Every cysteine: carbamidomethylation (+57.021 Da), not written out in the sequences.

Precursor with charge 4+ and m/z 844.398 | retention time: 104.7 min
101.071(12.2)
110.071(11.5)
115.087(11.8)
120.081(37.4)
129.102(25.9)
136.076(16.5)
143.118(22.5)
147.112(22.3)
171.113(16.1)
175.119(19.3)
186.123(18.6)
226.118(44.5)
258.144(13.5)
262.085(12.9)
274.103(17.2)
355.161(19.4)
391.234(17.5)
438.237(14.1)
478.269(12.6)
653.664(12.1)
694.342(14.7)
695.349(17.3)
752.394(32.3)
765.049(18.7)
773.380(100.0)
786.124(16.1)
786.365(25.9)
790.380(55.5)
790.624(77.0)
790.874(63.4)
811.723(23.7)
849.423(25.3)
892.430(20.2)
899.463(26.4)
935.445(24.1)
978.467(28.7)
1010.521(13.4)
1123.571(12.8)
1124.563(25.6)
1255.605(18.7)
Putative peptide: ESPQEEEIDPFDVDSGREFGNPNRPVASTR (confidence 70%)
Observed mass: 3373.563 Da
Peak assignments: 175.119 y1 | 653.664 y18^3 | 773.380 y21^3 | 811.723 y22^3 | 849.423 y23^3 | 892.430 y24^3 | 935.445 y25^3 | 978.467 y26^3 | 790.380 y28^4 | 258.144 int. VAS | 355.161 int. PQE | 101.071 Imm-Q | 120.081 Imm-F | 790.624 y28^4+i | 790.874 y28^4+2i

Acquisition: In terms of species, the sample is from Homo sapiens. Peptides were generated by digestion with trypsin. Tandem mass spectra were obtained by HCD.